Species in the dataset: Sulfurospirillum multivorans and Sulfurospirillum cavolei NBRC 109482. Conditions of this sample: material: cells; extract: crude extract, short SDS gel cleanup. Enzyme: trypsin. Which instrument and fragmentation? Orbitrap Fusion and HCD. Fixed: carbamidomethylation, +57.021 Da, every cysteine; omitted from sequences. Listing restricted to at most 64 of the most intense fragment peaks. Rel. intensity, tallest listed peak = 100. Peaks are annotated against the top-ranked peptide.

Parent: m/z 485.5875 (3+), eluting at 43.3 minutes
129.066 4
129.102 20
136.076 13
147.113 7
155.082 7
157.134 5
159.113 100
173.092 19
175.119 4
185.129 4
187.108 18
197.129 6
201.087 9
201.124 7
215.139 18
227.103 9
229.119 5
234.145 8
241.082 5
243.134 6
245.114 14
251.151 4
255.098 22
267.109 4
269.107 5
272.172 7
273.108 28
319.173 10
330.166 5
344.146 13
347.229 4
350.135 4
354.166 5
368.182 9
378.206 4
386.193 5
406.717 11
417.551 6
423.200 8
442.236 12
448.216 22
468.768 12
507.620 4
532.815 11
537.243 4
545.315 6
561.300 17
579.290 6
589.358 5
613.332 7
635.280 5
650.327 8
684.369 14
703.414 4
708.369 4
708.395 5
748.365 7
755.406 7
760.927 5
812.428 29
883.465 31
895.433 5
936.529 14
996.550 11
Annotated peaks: 129.102: y1-H2O, 147.113: y1, 159.113: a2, 187.108: b2, 234.145: y2, 347.229: y3, 378.206: y7++, 561.300: y11-H2O++, 613.332: y5, 684.369: y6, 755.406: y7
Top hit: SVEEIAAAAEHLSK (very high)
Mass error: -0.4 ppm; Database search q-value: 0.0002; Protein match: Methyl-accepting chemotaxis protein (SMUL_2165, A0AA86DYL8); Residues: 509-522; Taxon: Sulfurospirillum multivorans; Residues whose order the peaks leave open: S1-V2, E3-A7, E10-H11
Likely co-fragmented peptide: GVHEPDIFIESGR/3 at m/z 485.91, with 175.119: y1, 319.173: y3, 423.200: b4, 448.216: y4, 635.280: b6, 708.369: y6, 748.365: b7, 895.433: b8